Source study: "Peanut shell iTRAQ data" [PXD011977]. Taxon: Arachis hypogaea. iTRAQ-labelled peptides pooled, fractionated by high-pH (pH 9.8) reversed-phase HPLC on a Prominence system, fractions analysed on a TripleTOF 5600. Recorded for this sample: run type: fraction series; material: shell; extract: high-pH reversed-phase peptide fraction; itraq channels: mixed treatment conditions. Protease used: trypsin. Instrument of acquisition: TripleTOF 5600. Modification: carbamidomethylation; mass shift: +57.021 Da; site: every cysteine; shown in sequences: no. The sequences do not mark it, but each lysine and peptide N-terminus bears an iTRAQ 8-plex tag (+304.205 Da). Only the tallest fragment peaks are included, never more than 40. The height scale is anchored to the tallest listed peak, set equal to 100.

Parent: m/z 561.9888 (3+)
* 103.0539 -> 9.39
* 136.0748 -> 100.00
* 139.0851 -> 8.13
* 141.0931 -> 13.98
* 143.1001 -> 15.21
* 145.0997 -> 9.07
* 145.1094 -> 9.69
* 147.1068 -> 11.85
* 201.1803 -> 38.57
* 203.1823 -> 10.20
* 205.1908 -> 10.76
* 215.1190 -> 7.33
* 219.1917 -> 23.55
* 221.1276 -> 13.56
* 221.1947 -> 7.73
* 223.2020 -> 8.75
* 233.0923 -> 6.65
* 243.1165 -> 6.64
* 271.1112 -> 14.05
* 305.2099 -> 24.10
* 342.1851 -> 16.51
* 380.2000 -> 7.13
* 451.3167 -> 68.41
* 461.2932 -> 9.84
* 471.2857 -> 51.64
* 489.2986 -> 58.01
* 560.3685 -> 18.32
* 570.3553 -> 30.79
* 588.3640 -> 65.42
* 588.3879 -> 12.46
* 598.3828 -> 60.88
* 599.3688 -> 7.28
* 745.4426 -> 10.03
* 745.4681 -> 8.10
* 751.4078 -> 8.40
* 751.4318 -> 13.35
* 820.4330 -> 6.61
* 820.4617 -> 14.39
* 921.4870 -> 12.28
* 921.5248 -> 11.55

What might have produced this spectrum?
PSVYSTFFK
Confidence in the match: near certain, 99%

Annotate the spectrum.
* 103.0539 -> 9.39 [none]
* 136.0748 -> 100.00 [immonium Y]
* 139.0851 -> 8.13 [none]
* 141.0931 -> 13.98 [none]
* 143.1001 -> 15.21 [none]
* 145.0997 -> 9.07 [none]
* 145.1094 -> 9.69 [none]
* 147.1068 -> 11.85 [none]
* 201.1803 -> 38.57 [none]
* 203.1823 -> 10.20 [none]
* 205.1908 -> 10.76 [none]
* 215.1190 -> 7.33 [none]
* 219.1917 -> 23.55 [none]
* 221.1276 -> 13.56 [none]
* 221.1947 -> 7.73 [none]
* 223.2020 -> 8.75 [none]
* 233.0923 -> 6.65 [none]
* 243.1165 -> 6.64 [none]
* 271.1112 -> 14.05 [none]
* 305.2099 -> 24.10 [whole tag]
* 342.1851 -> 16.51 [none]
* 380.2000 -> 7.13 [none]
* 451.3167 -> 68.41 [y1]
* 461.2932 -> 9.84 [none]
* 471.2857 -> 51.64 [b2-H2O]
* 489.2986 -> 58.01 [b2]
* 560.3685 -> 18.32 [a3]
* 570.3553 -> 30.79 [b3-H2O]
* 588.3640 -> 65.42 [b3]
* 588.3879 -> 12.46 [none]
* 598.3828 -> 60.88 [y2]
* 599.3688 -> 7.28 [none]
* 745.4426 -> 10.03 [y3]
* 745.4681 -> 8.10 [none]
* 751.4078 -> 8.40 [none]
* 751.4318 -> 13.35 [b4]
* 820.4330 -> 6.61 [none]
* 820.4617 -> 14.39 [b5-H2O]
* 921.4870 -> 12.28 [b6-H2O]
* 921.5248 -> 11.55 [none]

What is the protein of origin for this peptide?
Osmotin-like protein (Ahy_A03g016759, A0A445E480), residues 217 to 225; the same sequence is also encoded elsewhere (other genes: 1).